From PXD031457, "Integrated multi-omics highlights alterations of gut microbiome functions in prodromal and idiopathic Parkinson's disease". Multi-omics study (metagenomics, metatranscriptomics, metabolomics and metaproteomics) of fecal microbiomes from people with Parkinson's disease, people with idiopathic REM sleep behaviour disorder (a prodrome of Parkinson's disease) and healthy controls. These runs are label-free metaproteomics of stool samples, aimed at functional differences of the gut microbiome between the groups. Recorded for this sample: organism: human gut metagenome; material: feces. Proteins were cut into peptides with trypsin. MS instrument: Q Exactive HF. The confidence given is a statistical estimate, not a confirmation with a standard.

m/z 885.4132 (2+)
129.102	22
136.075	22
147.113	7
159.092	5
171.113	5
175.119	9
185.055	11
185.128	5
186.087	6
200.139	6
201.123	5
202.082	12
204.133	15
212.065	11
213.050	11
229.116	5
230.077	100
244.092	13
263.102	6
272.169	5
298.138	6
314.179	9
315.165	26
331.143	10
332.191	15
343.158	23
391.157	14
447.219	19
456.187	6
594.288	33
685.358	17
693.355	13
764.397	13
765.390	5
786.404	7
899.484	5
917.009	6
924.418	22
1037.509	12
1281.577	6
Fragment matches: 147.11: y1; 204.13: y2; 332.19: y3; 447.22: y4; 594.29: y5; 693.36: y6; 764.40: y7; 924.42: y8; 1037.51: y9; 230.08: b2; 343.16: b3; 129.10: y1-18; 212.07: b2-18; 213.05: b2-17; 202.08: a2; 315.17: a3; 171.11: internal-AV; 186.09: internal-QG; 244.09: internal-DQ; 263.10: internal-FD; 331.14: internal-C[Carbamidomethyl]AV
Top hit: DNIFDQIC[Carbamidomethyl]AVFDQGK
Reliability: secure, 99%
Calculated mass: 1768.8090 Da
Matched intensity: 72%
Cleavages seen: 11 of 14